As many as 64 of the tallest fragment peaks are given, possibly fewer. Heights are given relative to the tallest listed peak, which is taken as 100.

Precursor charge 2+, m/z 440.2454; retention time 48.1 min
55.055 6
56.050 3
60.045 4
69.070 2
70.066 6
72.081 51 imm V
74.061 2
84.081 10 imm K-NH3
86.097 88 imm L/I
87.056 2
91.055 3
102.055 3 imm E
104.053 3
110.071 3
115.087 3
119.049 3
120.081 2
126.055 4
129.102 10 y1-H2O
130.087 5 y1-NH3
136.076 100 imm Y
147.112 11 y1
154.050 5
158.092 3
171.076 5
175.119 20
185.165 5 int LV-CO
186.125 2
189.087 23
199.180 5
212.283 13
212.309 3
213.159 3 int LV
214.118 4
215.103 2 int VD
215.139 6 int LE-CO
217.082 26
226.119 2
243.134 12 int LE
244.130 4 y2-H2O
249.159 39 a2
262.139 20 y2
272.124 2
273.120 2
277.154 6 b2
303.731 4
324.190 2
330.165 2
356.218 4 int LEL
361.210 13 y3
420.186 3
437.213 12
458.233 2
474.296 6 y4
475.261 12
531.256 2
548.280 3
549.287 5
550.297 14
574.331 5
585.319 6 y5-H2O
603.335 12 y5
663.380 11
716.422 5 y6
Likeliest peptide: YLELVDK
Reliability: 99%
Formula: C41H66N8O13
Theoretical neutral mass: 878.4749 Da
Matched intensity: 64%
Protein: Phosphoketolase (FTRO_0080320, A0A3F3H105)
Species: Fructobacillus tropaeoli
Stretches of unproven order: none

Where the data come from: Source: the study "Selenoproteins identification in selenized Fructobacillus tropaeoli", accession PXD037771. The sample comes from Fructobacillus tropaeoli. The sample: strain: CRL 2034; material: cell-free extract; medium: MRSf; time: 24 h growth; extract: size-exclusion chromatography selenium peak fraction, trypsin digest. Proteolysis: trypsin. Mass spectrometer Q Exactive HF, fragmentation HCD.